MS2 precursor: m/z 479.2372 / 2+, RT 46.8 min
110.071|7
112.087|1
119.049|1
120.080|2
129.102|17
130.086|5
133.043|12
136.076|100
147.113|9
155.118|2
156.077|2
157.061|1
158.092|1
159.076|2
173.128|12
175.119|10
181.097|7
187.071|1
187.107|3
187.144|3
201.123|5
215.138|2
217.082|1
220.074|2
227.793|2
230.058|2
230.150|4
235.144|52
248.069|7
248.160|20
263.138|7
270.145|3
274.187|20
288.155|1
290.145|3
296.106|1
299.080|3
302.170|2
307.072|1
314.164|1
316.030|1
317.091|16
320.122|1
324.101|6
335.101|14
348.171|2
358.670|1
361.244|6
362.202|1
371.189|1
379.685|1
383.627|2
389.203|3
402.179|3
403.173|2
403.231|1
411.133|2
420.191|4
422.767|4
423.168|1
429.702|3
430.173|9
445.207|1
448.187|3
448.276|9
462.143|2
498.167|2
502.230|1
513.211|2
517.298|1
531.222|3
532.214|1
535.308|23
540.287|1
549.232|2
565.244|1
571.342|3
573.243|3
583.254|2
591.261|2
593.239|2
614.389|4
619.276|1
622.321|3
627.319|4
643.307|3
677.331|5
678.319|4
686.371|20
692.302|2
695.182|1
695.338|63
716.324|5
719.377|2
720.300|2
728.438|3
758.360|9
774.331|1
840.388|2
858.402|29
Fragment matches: 129.102: y_1-H2O, 130.086: y_1-NH3, 133.043: C(cam) immonium, 136.076: Y immonium, 147.113: y_1, 173.128: int(SI-CO), 187.144: int(IT-CO), 201.123: int(SI), 215.138: int(IT), 220.074: int(C[+57.0215]S-CO), 230.058: int(C[+57.0215]S-H2O), 230.150: y_2-H2O, 235.144: a_2, 248.069: int(C[+57.0215]S), 248.160: y_2, 263.138: b_2, 270.145: int(SSI-H2O), 288.155: int(SSI), 296.106: int(YC[+57.0215]-CO), 302.170: int(SIT), 317.091: int(C[+57.0215]SS-H2O), 324.101: int(YC[+57.0215]), 335.101: int(C[+57.0215]SS), 348.171: y_6²⁺, 361.244: y_3, 389.203: int(SSIT), 411.133: int(YC[+57.0215]S), 423.168: b_3, 429.702: y_7²⁺, 448.187: int(C[+57.0215]SSI), 448.276: y_4, 498.167: int(YC[+57.0215]SS), 517.298: y_5-H2O, 535.308: y_5, 677.331: y_6-H2O, 692.302: b_6-H2O, 695.338: y_6, 840.388: y_7-H2O, 858.402: y_7
Peptide call: VYC[+57.0215]SSITK
How sure: 0.99
Elemental formula: C41H68N10O14S | Precursor mass error: -4.0 ppm | Cleavages seen: 7 of 7 | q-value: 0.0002 | Source protein: DNA (cytosine-5)-methyltransferase 1 (Dnmt1, P13864) | Species: Mus musculus | Precursor neutral mass: 956.460 Da | Order taken from the database: none

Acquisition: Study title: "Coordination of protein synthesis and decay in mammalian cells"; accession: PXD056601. Origin (species): Mus musculus. The sample was digested using trypsin. Instrument and fragmentation method: Orbitrap Exploris 480, HCD.